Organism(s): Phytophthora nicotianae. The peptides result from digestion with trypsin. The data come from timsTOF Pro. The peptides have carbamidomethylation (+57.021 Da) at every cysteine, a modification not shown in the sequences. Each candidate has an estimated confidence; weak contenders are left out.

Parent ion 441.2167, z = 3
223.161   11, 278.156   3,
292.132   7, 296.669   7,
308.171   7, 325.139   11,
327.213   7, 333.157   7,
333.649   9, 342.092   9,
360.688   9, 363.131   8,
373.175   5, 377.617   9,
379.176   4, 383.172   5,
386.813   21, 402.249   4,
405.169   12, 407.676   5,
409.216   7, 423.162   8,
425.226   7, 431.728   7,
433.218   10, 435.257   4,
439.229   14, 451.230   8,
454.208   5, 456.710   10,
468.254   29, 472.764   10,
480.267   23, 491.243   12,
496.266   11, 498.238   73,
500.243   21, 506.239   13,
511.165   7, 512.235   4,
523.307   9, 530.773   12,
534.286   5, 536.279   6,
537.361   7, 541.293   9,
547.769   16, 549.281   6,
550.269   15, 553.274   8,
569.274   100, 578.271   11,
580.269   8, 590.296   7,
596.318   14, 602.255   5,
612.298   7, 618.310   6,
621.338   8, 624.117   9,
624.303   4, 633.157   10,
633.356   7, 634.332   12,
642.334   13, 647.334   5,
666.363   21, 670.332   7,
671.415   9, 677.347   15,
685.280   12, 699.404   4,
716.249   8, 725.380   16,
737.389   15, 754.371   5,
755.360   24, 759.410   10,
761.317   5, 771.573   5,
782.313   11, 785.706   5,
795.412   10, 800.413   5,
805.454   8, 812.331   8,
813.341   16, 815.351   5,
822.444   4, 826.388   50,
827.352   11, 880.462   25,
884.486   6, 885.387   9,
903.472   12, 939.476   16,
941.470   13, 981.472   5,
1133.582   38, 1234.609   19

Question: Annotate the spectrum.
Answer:
ion	m/z
y2 +MK	278.16
y4 +GY	498.24
y5 +A	569.27
y6 +W	755.36
y7 +A	826.39
y8 +L	939.48
y11 +TGH	1234.61
b4	383.17
b6-H2O	549.28
int. AGY	292.13
int. GHL	308.17

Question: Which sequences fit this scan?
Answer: STGHLAWAGYMK (prob. 99%)

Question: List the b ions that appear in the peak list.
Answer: b4.

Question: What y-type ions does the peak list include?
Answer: y2, y4, y5, y6, y7, y8 and y11.